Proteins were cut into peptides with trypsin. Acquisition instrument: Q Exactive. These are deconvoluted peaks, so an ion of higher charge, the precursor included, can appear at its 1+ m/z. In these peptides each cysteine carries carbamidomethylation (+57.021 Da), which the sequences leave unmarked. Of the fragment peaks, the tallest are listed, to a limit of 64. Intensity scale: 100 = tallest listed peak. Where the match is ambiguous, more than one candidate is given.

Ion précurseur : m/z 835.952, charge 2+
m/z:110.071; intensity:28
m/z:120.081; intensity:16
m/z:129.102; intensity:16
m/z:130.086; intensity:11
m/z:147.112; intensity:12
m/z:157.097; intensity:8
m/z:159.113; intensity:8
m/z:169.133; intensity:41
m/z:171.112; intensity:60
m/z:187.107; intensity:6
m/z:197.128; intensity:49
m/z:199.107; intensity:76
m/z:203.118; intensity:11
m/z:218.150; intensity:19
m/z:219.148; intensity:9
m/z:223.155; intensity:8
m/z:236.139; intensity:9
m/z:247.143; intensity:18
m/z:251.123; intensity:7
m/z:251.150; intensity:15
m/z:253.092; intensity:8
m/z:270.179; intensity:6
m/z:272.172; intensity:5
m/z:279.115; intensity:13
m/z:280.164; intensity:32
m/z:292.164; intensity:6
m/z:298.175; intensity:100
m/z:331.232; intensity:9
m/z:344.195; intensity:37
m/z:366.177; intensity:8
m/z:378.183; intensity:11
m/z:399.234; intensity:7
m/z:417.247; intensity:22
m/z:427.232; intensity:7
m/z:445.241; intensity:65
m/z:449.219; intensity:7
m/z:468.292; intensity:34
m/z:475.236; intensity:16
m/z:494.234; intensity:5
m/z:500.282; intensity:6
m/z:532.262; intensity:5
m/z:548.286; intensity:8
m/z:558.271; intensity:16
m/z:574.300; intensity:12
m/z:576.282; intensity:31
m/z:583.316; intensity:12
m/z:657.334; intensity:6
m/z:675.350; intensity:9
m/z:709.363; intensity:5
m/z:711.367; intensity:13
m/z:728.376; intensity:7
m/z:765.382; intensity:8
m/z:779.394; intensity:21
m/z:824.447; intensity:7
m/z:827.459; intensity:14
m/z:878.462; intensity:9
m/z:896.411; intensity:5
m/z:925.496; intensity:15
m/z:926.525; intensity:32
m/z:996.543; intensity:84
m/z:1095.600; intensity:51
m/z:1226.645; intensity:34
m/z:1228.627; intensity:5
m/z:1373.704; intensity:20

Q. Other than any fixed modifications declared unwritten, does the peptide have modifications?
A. No, nothing to report.

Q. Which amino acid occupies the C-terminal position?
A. Lysine, i.e. K.

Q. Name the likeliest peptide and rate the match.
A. TPVFMVATLQDHIAK
Estimated probability: 0.99

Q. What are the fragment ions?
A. 147.112 [y1 +K]; 218.150 [y2 +A]; 331.232 [y3 +I]; 468.292 [y4 +H]; 583.316 [y5 +D]; 711.367 [y6 +Q]; 824.447 [y7 +L]; 925.496 [y8 +T]; 996.543 [y9 +A]; 1095.600 [y10 +V]; 1226.645 [y11 +M]; 1373.704 [y12 +F]; 199.107 [b2 +TP]; 298.175 [b3 +V]; 445.241 [b4 +F]; 576.282 [b5 +M]; 675.350 [b6 +V]; 129.102 [y1-H2O]; 130.086 [y1-NH3]; 280.164 [b3-H2O]; 427.232 [b4-H2O]; 558.271 [b5-H2O]; 657.334 [b6-H2O]; 728.376 [b7-H2O]; 171.112 [a2]; 270.179 [a3]; 417.247 [a4]; 548.286 [a5]; 169.133 [int. PV-CO]; 197.128 [int. PV]; 219.148 [int. VF-CO]; 223.155 [int. HI-CO]; 247.143 [int. VF]; 251.150 [int. HI]; 253.092 [int. DH]; 279.115 [int. FM]; 344.195 [int. PVF]; 366.177 [int. DHI]; 378.183 [int. VFM]; 449.219 [int. FMVA]; 475.236 [int. PVFM]; 494.234 [int. LQDH]; 574.300 [int. PVFMV]; 110.071 [imm H]; 120.081 [imm F]

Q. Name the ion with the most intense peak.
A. The peak at m/z 298.175 is assigned to b3, which represents the first 3 residues (TPV), charge 1+.

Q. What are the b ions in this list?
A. b2, b3, b4, b5 and b6.

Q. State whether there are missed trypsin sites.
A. There are none.

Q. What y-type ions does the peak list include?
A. y1, y2, y3, y4, y5, y6, y7, y8, y9, y10, y11 and y12.